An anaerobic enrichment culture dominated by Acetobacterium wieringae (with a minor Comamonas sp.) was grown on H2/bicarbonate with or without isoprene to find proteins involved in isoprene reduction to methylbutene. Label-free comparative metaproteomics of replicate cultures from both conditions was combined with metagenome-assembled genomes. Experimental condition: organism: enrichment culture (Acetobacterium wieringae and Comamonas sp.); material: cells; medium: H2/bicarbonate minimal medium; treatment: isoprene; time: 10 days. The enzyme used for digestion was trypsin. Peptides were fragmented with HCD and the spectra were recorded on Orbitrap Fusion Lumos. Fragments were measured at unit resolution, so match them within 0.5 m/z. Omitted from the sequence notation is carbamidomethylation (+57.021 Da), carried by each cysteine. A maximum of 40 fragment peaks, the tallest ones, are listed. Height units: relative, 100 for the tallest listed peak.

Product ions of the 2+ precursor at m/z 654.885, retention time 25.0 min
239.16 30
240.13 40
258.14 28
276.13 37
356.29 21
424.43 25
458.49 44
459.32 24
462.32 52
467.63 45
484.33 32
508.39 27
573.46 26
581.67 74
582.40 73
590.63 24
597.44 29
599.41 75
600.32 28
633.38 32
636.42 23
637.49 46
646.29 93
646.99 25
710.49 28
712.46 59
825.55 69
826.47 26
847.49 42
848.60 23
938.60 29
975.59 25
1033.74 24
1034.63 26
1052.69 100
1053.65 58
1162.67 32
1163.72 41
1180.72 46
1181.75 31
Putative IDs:
#1 KQNIIIHSVEK (99%)
Modifications: none
Elemental formula: C58H101N17O17
Cleavages seen: 9 of 10
Neutral mass: 1307.755 Da
Matched peaks:
239.16 → b2-H2O
240.13 → b2-NH3
258.14 → y2-H2O
276.13 → y2
424.43 → b7++
462.32 → y4
484.33 → b4
597.44 → b5
599.41 → y5
600.32 → y5 isotope
646.29 → parent-H2O++
710.49 → b6
712.46 → y6
825.55 → y7
826.47 → y7 isotope
847.49 → b7
848.60 → b7 isotope
938.60 → y8
1033.74 → b9
1034.63 → y9-H2O
1052.69 → y9
1053.65 → y9 isotope
1162.67 → b10
1180.72 → y10
1181.75 → y10 isotope